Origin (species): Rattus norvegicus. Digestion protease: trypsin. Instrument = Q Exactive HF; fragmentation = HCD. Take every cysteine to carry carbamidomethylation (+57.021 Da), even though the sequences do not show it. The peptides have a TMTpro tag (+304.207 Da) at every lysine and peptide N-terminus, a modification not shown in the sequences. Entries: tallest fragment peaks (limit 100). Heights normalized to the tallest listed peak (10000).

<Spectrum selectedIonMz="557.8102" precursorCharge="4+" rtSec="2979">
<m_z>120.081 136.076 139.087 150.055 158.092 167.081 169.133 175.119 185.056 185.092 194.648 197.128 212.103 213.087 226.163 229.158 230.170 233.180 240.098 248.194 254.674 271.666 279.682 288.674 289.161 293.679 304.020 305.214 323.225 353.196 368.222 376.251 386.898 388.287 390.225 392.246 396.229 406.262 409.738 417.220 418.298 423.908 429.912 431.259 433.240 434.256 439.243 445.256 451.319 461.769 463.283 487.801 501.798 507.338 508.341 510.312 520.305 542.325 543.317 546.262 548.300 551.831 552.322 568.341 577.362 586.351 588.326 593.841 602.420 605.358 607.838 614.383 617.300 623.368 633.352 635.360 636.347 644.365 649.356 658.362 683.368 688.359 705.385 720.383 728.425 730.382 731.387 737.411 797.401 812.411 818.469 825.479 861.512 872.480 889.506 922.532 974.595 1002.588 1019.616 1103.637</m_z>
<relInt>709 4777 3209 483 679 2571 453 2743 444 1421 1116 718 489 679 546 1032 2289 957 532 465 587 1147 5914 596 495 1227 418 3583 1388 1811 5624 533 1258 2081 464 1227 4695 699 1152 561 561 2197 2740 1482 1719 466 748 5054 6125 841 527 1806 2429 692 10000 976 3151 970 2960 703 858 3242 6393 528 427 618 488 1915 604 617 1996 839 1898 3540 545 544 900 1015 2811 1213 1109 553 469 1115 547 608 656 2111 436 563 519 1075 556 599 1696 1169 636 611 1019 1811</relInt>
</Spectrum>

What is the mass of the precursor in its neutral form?
Take the m/z, subtract 1.00728, multiply what remains by 4, and you get 2227.212 Da.

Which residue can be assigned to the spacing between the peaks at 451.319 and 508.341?
The separation is 57.022, consistent with glycine (G) at residue mass 57.021.

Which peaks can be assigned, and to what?
451.319 y1 +K | 226.163 y1²⁺ | 508.341 y2 +G | 254.674 y2²⁺ | 288.674 b2²⁺ +RD | 705.385 b3 +E | 353.196 b3²⁺ | 818.469 b4 +I | 409.738 b4²⁺ | 889.506 b5 +A | 445.256 b5²⁺ | 1002.588 b6 +I | 501.798 b6²⁺ | 605.358 y3-NH3 | 688.359 b3-NH3 | 872.480 b5-NH3 | 861.512 a5 | 974.595 a6 | 305.214 whole tag

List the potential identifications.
{"RDEIAIM[Oxidation]ETINNGK": "99%"}

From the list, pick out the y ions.
y1 and y2.

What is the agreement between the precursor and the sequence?
-0.5 ppm, based on a calculated m/z of 557.8105.

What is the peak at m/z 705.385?
It is b3 at m/z 705.385: the first 3 residues (RDE), charge 1+.

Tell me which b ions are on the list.
b2, b3, b4, b5 and b6.